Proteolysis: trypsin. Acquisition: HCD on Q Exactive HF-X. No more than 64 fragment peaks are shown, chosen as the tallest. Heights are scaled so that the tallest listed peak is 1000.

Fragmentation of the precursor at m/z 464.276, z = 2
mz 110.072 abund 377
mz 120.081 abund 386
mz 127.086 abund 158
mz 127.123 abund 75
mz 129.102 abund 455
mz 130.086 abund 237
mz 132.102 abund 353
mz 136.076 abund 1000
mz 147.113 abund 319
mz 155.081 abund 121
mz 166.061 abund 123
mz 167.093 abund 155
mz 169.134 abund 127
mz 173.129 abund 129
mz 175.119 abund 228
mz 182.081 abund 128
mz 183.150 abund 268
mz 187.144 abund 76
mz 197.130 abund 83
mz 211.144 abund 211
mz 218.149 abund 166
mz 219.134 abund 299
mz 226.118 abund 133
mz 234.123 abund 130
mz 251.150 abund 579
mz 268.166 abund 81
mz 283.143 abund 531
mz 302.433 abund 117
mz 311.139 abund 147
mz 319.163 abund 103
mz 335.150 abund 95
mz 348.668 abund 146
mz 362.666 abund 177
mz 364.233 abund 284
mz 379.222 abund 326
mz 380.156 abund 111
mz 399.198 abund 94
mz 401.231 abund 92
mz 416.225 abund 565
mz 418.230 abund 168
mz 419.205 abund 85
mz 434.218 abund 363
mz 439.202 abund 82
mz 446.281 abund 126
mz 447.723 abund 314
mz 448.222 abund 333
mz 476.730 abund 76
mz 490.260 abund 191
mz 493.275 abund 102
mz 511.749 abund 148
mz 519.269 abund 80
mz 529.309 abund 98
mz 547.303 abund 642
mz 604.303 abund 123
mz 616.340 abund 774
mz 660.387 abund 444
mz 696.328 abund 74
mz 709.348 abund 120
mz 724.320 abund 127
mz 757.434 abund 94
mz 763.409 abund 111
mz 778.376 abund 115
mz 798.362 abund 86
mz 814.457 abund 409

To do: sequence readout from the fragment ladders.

The precursor at m/z 464.276 with charge 2+ has a neutral mass of 926.537 Da.

Here is the y series, read from the C-terminus and starting from water plus a proton (19.018):
y1 175.119: +156.101 = R
y2 335.150: +160.031 = C(+57.02)
y3 434.218: +99.068 = V
y4 547.303: +113.085 = L/I
y5 660.387: +113.084 = L/I
y6 757.434: +97.047 = P
y7 814.457: +57.023 = G
The gap from the last y ion to the whole peptide (MH+) is 113.09, which corresponds to L/I

The spectrum is assigned to IGPLIVC[Carbamidomethyl]R, calculated mass 926.537 Da. Note that the steps do not separate L from I.

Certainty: confident
Peak assignments: 175.119: y1, 335.150: y2, 434.218: y3, 547.303: y4, 660.387: y5, 757.434: y6, 379.222: y6^2, 814.457: y7, 268.166: b3